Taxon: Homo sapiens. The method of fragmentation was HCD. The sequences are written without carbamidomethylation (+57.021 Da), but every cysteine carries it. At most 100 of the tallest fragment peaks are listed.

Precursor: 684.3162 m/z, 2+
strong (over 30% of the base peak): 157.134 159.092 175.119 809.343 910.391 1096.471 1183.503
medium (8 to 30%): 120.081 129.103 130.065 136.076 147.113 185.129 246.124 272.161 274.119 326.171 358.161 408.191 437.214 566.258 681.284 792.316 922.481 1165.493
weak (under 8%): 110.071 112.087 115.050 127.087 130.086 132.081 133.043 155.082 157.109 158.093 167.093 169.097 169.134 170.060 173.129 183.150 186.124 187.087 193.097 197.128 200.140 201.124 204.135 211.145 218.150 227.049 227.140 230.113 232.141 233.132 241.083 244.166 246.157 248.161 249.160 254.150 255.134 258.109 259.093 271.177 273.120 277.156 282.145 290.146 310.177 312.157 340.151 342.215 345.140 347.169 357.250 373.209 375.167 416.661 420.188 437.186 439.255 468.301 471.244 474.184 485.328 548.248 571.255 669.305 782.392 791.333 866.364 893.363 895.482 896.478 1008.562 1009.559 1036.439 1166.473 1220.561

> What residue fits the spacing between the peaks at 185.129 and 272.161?
The observed gap, 87.032, agrees with the residue mass of serine (S), 87.032.

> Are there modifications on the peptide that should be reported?
No, there is none to report.

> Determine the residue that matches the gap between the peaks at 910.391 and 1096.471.
The spacing of 186.080 matches tryptophan (W), whose residue mass is 186.079.

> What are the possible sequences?
AISWTQDEFDR (confidence 0.99)

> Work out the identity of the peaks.
175.119 y1, 290.146 y2, 437.214 y3, 566.258 y4, 681.284 y5, 809.343 y6, 910.391 y7, 1096.471 y8, 1183.503 y9, 185.129 b2, 272.161 b3, 157.109 y1-H2O, 158.093 y1-NH3, 273.120 y2-NH3, 420.188 y3-NH3, 548.248 y4-H2O, 791.333 y6-H2O, 792.316 y6-NH3, 893.363 y7-NH3, 1165.493 y9-H2O, 1166.473 y9-NH3, 254.150 b3-H2O, 157.134 a2, 244.166 a3, 173.129 int. IS-CO, 201.124 int. IS, 230.113 int. TQ, 246.124 int. SW-CO, 274.119 int. SW, 345.140 int. TQD, 375.167 int. SWT, 474.184 int. TQDE, 112.087 R-NH3 immonium, 120.081 F immonium, 159.092 W immonium

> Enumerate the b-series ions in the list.
b2 and b3.

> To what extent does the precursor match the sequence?
Theory gives m/z 684.3149; the error is then +1.8 ppm.

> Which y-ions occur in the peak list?
y1, y2, y3, y4, y5, y6, y7, y8 and y9.

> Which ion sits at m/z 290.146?
The peak at m/z 290.146 is assigned to y2, which represents the last 2 residues (DR), charge 1+.